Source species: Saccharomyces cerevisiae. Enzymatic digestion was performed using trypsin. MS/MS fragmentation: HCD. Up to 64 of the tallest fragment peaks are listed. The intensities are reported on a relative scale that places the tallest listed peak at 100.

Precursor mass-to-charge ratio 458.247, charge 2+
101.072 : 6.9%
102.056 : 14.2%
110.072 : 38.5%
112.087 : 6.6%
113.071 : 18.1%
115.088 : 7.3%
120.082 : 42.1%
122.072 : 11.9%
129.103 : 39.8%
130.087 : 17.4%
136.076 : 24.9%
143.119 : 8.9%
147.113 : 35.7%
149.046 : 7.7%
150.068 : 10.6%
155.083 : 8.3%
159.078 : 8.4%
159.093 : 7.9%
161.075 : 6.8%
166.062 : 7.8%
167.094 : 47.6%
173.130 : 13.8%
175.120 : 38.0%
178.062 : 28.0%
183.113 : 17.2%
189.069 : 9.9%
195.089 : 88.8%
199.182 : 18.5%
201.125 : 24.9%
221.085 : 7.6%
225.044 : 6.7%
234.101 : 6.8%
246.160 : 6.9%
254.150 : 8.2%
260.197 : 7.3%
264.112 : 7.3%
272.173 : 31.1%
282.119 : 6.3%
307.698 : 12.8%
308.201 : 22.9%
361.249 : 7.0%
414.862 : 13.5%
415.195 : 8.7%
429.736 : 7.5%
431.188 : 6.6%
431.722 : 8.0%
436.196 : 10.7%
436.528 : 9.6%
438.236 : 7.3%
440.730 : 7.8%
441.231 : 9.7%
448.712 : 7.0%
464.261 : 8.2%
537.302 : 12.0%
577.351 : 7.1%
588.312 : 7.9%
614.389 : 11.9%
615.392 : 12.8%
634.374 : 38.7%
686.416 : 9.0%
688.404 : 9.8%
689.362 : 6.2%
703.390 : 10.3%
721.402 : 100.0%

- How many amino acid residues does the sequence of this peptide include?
  Residues: 9.

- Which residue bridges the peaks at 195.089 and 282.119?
  The observed gap, 87.030, agrees with the residue mass of serine (S), 87.032.

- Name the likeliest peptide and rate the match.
  GHSGLAFAR
Probability correct: 99%

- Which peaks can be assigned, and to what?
  y1 = 175.120, y2 = 246.160, y4 = 464.261, y5 = 577.351, y6 = 634.374, y7 = 721.402, y8++ = 429.736, b2 = 195.089, b3 = 282.119, y7-H2O = 703.390, b3-H2O = 264.112, a2 = 167.094, Imm-H = 110.072, Imm-R-NH3 = 112.087, Imm-F = 120.082